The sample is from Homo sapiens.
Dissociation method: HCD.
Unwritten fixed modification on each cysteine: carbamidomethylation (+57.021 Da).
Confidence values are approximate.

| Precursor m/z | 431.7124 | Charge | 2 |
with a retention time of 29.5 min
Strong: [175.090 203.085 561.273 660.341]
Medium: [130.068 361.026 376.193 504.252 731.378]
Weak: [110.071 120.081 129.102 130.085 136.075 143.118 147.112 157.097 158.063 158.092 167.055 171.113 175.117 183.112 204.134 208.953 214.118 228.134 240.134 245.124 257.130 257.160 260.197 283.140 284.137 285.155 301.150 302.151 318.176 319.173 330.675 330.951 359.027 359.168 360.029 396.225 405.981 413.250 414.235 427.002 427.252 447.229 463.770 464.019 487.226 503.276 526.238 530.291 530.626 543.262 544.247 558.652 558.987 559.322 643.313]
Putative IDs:
  MAVGGAGGSR 99%
Mods: none | Calculated mass: 861.4127 Da | Organism: Homo sapiens
Matched peaks: 561.273 [y7]; 660.341 [y8]; 203.085 [b2]; 175.090 [a2]; 731.378 [y9]; 504.252 [y6]; 376.193 [y4]; 129.102 [int. VG-CO]; 302.151 [b3]; 447.229 [y5]; 544.247 [b7]; 157.097 [int. VG]; 143.118 [int. AV-CO]; 175.117 [y1]; 330.675 [y8++]; 214.118 [int. VGG]; 228.134 [int. AVG]; 171.113 [int. AV]; 643.313 [y8-NH3]; 543.262 [y7-H2O]; 158.092 [y1-NH3]; 285.155 [int. AVGG]; 319.173 [y3]; 487.226 [b6]; 245.124 [y2-NH3]; 526.238 [b7-H2O]